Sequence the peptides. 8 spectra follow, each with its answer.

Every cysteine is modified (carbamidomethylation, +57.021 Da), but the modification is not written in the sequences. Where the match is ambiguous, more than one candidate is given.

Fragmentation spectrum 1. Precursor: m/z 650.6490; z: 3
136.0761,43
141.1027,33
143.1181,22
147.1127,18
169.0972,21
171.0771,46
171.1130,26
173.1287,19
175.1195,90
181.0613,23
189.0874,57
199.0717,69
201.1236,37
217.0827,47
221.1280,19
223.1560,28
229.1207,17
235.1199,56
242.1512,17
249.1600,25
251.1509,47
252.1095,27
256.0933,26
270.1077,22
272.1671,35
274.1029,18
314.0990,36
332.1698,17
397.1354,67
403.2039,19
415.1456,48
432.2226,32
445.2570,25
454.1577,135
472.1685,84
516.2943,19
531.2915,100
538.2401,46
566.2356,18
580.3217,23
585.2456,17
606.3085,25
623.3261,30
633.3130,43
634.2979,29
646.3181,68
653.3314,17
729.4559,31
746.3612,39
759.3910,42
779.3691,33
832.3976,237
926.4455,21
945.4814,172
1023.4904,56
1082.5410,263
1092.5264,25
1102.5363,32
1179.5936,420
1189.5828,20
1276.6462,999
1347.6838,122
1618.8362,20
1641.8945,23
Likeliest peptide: ESDTGLAPPHLWDVAADR, 99%
Monoisotopic mass: 1948.9279 Da
Source protein: 26S proteasome regulatory subunit 7 homolog (SMACR_00604, A0A8S8ZNW1)
Order not shown by the fragments: E1-S2, T4-L6, A15-D17
Labelled peaks:
| m/z | ion |
|---|---|
| 175.1195 | y1 |
| 432.2226 | y4 |
| 531.2915 | y5 |
| 646.3181 | y6 |
| 832.3976 | y7 |
| 945.4814 | y8 |
| 1082.5410 | y9 |
| 1179.5936 | y10 |
| 1276.6462 | y11 |
| 1347.6838 | y12 |
| 1618.8362 | y15 |
| 217.0827 | b2 |
| 199.0717 | b2-H2O |
| 314.0990 | b3-H2O |
| 415.1456 | b4-H2O |
| 472.1685 | b5-H2O |
| 189.0874 | a2 |
| 141.1027 | int. AP-CO |
| 143.1181 | int. GL-CO |
| 169.0972 | int. AP |
| 171.1130 | int. GL |
| 223.1560 | int. HL-CO |
| 235.1199 | int. PH |
| 242.1512 | int. GLA |
| 251.1509 | int. HL |
| 256.0933 | int. DTG-H2O |
| 274.1029 | int. DTG |
| 332.1698 | int. PPH |
| 445.2570 | int. PPHL |
| 746.3612 | int. PPHLWD |

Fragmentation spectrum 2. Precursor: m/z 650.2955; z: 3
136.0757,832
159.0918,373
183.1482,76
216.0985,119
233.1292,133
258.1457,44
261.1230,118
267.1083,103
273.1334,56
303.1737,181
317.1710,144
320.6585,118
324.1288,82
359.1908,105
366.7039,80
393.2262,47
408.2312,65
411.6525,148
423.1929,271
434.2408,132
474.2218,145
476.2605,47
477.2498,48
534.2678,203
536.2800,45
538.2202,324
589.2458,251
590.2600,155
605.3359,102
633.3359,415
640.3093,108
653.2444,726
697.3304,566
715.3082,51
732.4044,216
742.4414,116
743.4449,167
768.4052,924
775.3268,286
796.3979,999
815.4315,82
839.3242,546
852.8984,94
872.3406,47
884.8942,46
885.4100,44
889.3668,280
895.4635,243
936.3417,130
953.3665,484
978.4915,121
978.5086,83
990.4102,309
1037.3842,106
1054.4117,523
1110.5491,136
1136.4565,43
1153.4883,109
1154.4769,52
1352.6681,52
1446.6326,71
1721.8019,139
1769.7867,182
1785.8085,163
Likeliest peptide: YPIEHGVVTNWDDM[+15.9949]EK, 99%
Monoisotopic mass: 1947.8673 Da
Source protein: Actin (SMACR_04416, A0A8S8ZT67)
Order not shown by the fragments: I3-E4, M14-K16
Labelled peaks:
| m/z | ion |
|---|---|
| 423.1929 | y3 |
| 538.2202 | y4 |
| 653.2444 | y5 |
| 839.3242 | y6 |
| 953.3665 | y7 |
| 1054.4117 | y8 |
| 1153.4883 | y9 |
| 1446.6326 | y12 |
| 1785.8085 | y15 |
| 261.1230 | b2 |
| 640.3093 | b5 |
| 320.6585 | b5++ |
| 697.3304 | b6 |
| 796.3979 | b7 |
| 895.4635 | b8 |
| 1110.5491 | b10 |
| 258.1457 | y2-H2O |
| 359.1908 | y3-CH4SO |
| 474.2218 | y4-CH4SO |
| 589.2458 | y5-CH4SO |
| 775.3268 | y6-CH4SO |
| 411.6525 | y6-NH3++ |
| 889.3668 | y7-CH4SO |
| 936.3417 | y7-NH3 |
| 990.4102 | y8-CH4SO |
| 1037.3842 | y8-NH3 |
| 1136.4565 | y9-NH3 |
| 715.3082 | y12-NH3++ |
| 1721.8019 | y15-CH4SO |
| 884.8942 | y15-NH3++ |
| 978.5086 | b9-H2O |
| 233.1292 | a2 |
| 768.4052 | a7 |
| 216.0985 | int. TN |
| 267.1083 | int. EH |
| 324.1288 | int. EHG |
| 393.2262 | int. HGVV |
| 534.2678 | int. PIEHG |
| 633.3359 | int. PIEHGV |
| 136.0757 | Y immonium |
| 159.0918 | W immonium |

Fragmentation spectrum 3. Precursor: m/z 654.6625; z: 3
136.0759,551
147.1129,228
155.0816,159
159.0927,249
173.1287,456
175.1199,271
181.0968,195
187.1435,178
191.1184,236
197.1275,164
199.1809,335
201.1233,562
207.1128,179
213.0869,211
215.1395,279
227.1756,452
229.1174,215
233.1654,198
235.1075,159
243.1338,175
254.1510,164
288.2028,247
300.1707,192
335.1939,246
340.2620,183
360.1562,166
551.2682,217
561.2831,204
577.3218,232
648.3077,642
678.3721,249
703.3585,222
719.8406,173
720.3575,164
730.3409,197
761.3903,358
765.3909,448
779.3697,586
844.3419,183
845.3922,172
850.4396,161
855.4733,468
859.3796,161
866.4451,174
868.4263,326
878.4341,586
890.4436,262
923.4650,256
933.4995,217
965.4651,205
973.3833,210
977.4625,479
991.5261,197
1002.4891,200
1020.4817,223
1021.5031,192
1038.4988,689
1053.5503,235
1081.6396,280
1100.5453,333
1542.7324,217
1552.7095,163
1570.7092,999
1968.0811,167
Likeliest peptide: FASSFIASIDGTSTEISTK, 90%
Monoisotopic mass: 1960.9630 Da
Source protein: dynamin GTPase (SMACR_08468, A0A8S8ZH50)
Order not shown by the fragments: F1-I9, E15-I16, S17-T18
Labelled peaks:
| m/z | ion |
|---|---|
| 147.1129 | y1 |
| 335.1939 | y3 |
| 577.3218 | y5 |
| 678.3721 | y6 |
| 765.3909 | y7 |
| 866.4451 | y8 |
| 923.4650 | y9 |
| 1038.4988 | y10 |
| 159.0927 | y3-H2O++ |
| 1020.4817 | y10-H2O |
| 703.3585 | y14-NH3++ |
| 1021.5031 | b10-H2O |
| 191.1184 | a2 |

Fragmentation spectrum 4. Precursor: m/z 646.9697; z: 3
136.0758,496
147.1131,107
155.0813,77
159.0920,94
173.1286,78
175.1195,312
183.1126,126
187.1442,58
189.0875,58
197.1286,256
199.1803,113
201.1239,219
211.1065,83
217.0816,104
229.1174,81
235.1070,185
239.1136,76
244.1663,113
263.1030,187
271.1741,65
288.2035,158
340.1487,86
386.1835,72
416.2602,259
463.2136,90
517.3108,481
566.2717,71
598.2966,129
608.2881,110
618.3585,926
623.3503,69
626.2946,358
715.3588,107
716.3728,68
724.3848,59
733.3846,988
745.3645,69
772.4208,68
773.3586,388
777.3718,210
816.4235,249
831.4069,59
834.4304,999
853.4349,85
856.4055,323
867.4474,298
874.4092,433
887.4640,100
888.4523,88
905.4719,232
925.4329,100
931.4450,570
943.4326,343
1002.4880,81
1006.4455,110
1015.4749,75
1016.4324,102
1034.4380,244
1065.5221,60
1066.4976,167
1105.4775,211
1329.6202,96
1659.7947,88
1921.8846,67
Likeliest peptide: [-17.0265]-QIYTHFTCATDTTQIR, 99%
Monoisotopic mass: 1937.8942 Da
Source protein: GSA1 (gsa1, B3KYI8)
Order not shown by the fragments: Q1-H5
Labelled peaks:
| m/z | ion |
|---|---|
| 175.1195 | y1 |
| 288.2035 | y2 |
| 416.2602 | y3 |
| 517.3108 | y4 |
| 618.3585 | y5 |
| 733.3846 | y6 |
| 834.4304 | y7 |
| 905.4719 | y8 |
| 626.2946 | b5 |
| 773.3586 | b6 |
| 874.4092 | b7 |
| 1034.4380 | b8 |
| 1105.4775 | b9 |
| 271.1741 | y2-NH3 |
| 816.4235 | y7-H2O |
| 887.4640 | y8-H2O |
| 888.4523 | y8-NH3 |
| 608.2881 | b5-H2O |
| 856.4055 | b7-H2O |
| 1016.4324 | b8-H2O |
| 197.1286 | a2 |
| 598.2966 | a5 |
| 745.3645 | a6 |
| 1006.4455 | a8 |
| 189.0875 | int. TD-CO |
| 217.0816 | int. TD |
| 239.1136 | int. TH |
| 386.1835 | int. THF |
| 136.0758 | Y immonium |

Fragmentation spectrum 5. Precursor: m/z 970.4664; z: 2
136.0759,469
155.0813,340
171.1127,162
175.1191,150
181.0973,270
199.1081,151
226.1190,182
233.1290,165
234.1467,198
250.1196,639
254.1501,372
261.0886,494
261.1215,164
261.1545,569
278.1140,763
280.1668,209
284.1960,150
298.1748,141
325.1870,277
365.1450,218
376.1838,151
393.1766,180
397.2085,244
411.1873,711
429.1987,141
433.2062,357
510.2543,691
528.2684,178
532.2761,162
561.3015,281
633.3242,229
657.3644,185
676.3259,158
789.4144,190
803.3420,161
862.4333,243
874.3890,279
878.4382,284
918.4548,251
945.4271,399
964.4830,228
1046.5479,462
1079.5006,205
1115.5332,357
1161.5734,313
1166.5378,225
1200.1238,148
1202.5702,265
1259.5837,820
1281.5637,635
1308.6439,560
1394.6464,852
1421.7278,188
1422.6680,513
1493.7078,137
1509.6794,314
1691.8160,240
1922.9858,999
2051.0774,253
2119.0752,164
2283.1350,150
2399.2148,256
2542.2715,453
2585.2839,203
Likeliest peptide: IGLFSYGSGLAASFCSFR, 90%
Monoisotopic mass: 1938.9298 Da
Source protein: Hydroxymethylglutaryl-CoA synthase (SMACR_06340, A0A8S8ZYV6)
Order not shown by the fragments: I1-G2, S5-Y6, G9-L10, S13-F17
Labelled peaks:
| m/z | ion |
|---|---|
| 175.1191 | y1 |
| 803.3420 | y6 |
| 874.3890 | y7 |
| 945.4271 | y8 |
| 1115.5332 | y10 |
| 1202.5702 | y11 |
| 1259.5837 | y12 |
| 1509.6794 | y14 |
| 171.1127 | b2 |
| 284.1960 | b3 |
| 136.0759 | Y immonium |

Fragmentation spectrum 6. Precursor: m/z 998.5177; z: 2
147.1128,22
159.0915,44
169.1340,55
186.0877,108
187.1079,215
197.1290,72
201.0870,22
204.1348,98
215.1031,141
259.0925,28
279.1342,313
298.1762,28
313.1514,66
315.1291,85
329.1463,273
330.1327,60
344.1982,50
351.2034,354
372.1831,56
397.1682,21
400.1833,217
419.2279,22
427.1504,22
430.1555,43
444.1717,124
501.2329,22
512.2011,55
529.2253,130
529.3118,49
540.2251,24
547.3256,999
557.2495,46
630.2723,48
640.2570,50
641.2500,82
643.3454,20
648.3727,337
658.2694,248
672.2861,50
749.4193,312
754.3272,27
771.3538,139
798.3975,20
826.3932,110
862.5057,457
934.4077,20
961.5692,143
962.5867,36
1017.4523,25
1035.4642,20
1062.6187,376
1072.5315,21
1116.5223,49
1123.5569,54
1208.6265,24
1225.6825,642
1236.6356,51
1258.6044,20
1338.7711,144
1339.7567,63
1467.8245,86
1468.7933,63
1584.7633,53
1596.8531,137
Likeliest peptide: DVNAEEIYTVLTTPVFGK, 99%
Monoisotopic mass: 1995.0201 Da
Source protein: Eburicol 14-alpha-demethylase (SMACR_05737, A0A8S8ZRW9)
Order not shown by the fragments: D1-V2, P14-V15
Labelled peaks:
| m/z | ion |
|---|---|
| 147.1128 | y1 |
| 204.1348 | y2 |
| 351.2034 | y3 |
| 547.3256 | y5 |
| 648.3727 | y6 |
| 749.4193 | y7 |
| 862.5057 | y8 |
| 961.5692 | y9 |
| 1062.6187 | y10 |
| 1225.6825 | y11 |
| 1338.7711 | y12 |
| 1467.8245 | y13 |
| 1596.8531 | y14 |
| 215.1031 | b2 |
| 329.1463 | b3 |
| 400.1833 | b4 |
| 529.2253 | b5 |
| 658.2694 | b6 |
| 771.3538 | b7 |
| 1035.4642 | b9 |
| 512.2011 | b5-NH3 |
| 640.2570 | b6-H2O |
| 754.3272 | b7-NH3 |
| 1017.4523 | b9-H2O |
| 1116.5223 | b10-H2O |
| 187.1079 | a2 |
| 501.2329 | a5 |
| 630.2723 | a6 |
| 169.1340 | int. PV-CO |
| 186.0877 | int. NA |
| 197.1290 | int. PV |
| 201.0870 | int. AE |
| 259.0925 | int. EE |
| 298.1762 | int. TPV |
| 315.1291 | int. NAE |
| 330.1327 | int. AEE |
| 344.1982 | int. PVF |
| 444.1717 | int. NAEE |

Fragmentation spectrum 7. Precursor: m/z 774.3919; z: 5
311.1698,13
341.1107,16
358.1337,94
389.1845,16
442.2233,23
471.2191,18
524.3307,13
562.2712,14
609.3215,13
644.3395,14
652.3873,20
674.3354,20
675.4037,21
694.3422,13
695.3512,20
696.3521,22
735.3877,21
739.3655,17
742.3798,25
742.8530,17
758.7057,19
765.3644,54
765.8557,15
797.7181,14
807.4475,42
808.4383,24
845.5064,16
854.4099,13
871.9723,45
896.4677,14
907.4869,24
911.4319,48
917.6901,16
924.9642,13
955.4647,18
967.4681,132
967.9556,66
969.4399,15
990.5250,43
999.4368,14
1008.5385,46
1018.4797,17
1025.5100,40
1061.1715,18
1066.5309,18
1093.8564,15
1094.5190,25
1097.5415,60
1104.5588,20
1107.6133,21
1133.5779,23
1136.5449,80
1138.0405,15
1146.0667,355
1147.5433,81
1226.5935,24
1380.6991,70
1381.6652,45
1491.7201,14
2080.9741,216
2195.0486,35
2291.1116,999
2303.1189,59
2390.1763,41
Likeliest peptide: NENITVVGGHSGVTIVPLFSQSNHPDLSSNDQLVHR, 90%
Monoisotopic mass: 3866.9300 Da
Source protein: Malate dehydrogenase (SMACR_08400, A0A8S8ZBS2)
Order not shown by the fragments: N1-N3, T5-V6, V7-I15, S20-H24, P25-D31, L33-R36
Labelled peaks:
| m/z | ion |
|---|---|
| 524.3307 | y4 |
| 652.3873 | y5 |
| 1380.6991 | y12 |
| 967.4681 | y17++ |
| 2080.9741 | y18 |
| 694.3422 | y18+++ |
| 1097.5415 | y19++ |
| 2291.1116 | y20 |
| 1146.0667 | y20++ |
| 2390.1763 | y21 |
| 1066.5309 | y30+++ |
| 358.1337 | b3 |
| 471.2191 | b4 |
| 341.1107 | b3-NH3 |
| 1147.5433 | b12-H2O |
| 674.3354 | b14-H2O++ |

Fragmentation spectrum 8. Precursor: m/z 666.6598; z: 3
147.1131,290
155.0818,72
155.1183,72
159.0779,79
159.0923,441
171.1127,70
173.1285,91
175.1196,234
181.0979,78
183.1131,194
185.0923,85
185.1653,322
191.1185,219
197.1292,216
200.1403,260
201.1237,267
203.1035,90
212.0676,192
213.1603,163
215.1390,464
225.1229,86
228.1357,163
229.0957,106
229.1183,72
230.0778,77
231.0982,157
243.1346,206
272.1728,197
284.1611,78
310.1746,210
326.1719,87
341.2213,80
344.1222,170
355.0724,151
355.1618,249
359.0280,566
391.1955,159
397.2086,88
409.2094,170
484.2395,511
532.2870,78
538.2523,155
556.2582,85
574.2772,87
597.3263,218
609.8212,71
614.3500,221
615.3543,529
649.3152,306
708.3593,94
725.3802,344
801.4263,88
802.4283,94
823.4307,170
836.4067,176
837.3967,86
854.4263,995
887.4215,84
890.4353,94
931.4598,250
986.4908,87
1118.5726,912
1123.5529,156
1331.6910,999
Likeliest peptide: ELTTEIDNNIEQISSYK selected as M+1, 90%
Monoisotopic mass: 1995.9637 Da
Order not shown by the fragments: E1-L2, T3-E5, I6-I10
Labelled peaks:
| m/z | ion |
|---|---|
| 147.1131 | y1 |
| 310.1746 | y2 |
| 397.2086 | y3 |
| 484.2395 | y4 |
| 597.3263 | y5 |
| 725.3802 | y6 |
| 854.4263 | y7 |
| 243.1346 | b2 |
| 574.2772 | b5 |
| 708.3593 | y6-NH3 |
| 836.4067 | y7-H2O |
| 837.3967 | y7-NH3 |
| 225.1229 | b2-H2O |
| 326.1719 | b3-H2O |
| 556.2582 | b5-H2O |
| 215.1390 | a2 |
| 344.1222 | int. DNN |

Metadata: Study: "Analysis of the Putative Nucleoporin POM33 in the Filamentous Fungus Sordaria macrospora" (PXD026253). The sample was obtained from Sordaria macrospora. The proteins were cleaved with trypsin. For these measurements the instrument was Q Exactive HF. These are deconvoluted peaks, so an ion of higher charge, the precursor included, can appear at its 1+ m/z.